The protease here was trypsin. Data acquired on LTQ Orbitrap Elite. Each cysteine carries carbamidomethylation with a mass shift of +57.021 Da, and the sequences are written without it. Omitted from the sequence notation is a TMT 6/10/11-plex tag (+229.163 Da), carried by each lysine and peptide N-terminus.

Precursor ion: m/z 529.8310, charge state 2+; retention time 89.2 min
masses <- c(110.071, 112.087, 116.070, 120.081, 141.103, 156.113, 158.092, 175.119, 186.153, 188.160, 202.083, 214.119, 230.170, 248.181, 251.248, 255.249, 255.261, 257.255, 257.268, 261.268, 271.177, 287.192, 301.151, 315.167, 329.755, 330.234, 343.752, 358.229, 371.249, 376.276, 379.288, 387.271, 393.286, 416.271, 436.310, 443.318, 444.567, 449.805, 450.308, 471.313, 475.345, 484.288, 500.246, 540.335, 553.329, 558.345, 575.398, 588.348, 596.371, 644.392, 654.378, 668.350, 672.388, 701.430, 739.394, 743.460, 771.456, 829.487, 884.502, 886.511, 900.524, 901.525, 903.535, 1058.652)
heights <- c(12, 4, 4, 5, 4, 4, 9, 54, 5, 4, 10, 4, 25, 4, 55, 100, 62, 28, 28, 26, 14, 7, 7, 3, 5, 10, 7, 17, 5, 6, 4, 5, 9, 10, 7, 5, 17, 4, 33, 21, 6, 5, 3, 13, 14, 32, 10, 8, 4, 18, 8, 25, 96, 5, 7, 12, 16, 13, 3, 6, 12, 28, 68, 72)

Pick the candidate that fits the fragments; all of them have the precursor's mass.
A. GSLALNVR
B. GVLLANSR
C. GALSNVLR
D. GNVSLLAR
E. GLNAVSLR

C: GALSNVLR. Looking at matched b and y ions, we get 3 for A, 2 for B, 10 for C, 2 for D and 3 for E.

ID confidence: high, 99%
Ion assignments: {"112.087": "immonium R-NH3", "158.092": "y1-NH3", "175.119": "y1", "230.170": "cleaved tag", "271.177": "y2-NH3", "287.192": "b1", "301.151": "SNV internal", "315.167": "LSN internal", "330.234": "a2", "358.229": "b2", "387.271": "y3", "443.318": "a3", "471.313": "b3", "484.288": "y4-NH3", "540.335": "b4-H2O", "558.345": "b4", "588.348": "y5", "644.392": "a5", "654.378": "b5-H2O", "672.388": "b5", "701.430": "y6", "743.460": "a6", "771.456": "b6", "1058.652": "p"}